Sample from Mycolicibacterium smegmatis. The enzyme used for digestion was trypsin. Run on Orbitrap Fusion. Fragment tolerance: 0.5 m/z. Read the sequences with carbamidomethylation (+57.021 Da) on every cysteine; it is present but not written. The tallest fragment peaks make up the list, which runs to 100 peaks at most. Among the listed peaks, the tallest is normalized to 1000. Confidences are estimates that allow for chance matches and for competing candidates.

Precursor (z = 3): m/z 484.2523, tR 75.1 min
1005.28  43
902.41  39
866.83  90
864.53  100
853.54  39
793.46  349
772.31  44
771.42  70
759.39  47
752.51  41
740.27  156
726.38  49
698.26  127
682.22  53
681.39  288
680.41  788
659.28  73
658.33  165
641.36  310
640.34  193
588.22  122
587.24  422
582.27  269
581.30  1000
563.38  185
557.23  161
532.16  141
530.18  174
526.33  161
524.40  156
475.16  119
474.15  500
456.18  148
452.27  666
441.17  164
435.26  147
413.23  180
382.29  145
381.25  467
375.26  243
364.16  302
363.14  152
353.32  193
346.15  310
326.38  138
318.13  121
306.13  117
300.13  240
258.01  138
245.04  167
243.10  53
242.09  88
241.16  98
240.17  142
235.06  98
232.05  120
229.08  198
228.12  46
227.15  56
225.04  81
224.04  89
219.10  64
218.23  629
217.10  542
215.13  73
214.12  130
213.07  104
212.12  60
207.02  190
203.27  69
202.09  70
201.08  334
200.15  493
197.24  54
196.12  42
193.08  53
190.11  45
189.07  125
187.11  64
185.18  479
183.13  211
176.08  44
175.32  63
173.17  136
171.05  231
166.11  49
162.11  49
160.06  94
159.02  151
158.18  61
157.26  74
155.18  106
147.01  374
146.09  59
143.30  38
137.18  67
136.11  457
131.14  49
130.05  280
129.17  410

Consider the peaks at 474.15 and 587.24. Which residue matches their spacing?
Measured gap 113.09 versus residue mass 113.08: a match to leucine or isoleucine (L/I).

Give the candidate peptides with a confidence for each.
TDEQLALVEAYAK (0.99)

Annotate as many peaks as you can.
147.01 -> y1 | 218.23 -> y2 | 381.25 -> y3 | 452.27 -> y4 | 581.30 -> y5 | 680.41 -> y6 | 793.46 -> y7 | 864.53 -> y8 | 217.10 -> b2 | 346.15 -> b3 | 474.15 -> b4 | 587.24 -> b5 | 658.33 -> b6 | 771.42 -> b7 | 129.17 -> y1-H2O | 200.15 -> y2-H2O | 364.16 -> y3-NH3 | 435.26 -> y4-NH3 | 456.18 -> b4-H2O | 640.34 -> b6-H2O | 189.07 -> a2 | 318.13 -> a3 | 136.11 -> imm(Y) | 382.29 -> y3 13C | 475.16 -> b4 13C | 582.27 -> y5 13C | 588.22 -> b5 13C | 659.28 -> b6 13C | 681.39 -> y6 13C | 772.31 -> b7 13C

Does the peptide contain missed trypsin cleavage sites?
None.

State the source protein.
Aconitate hydratase A (acnA, A0QX20), residues 332 to 344.

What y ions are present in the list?
y1, y2, y3, y4, y5, y6, y7 and y8.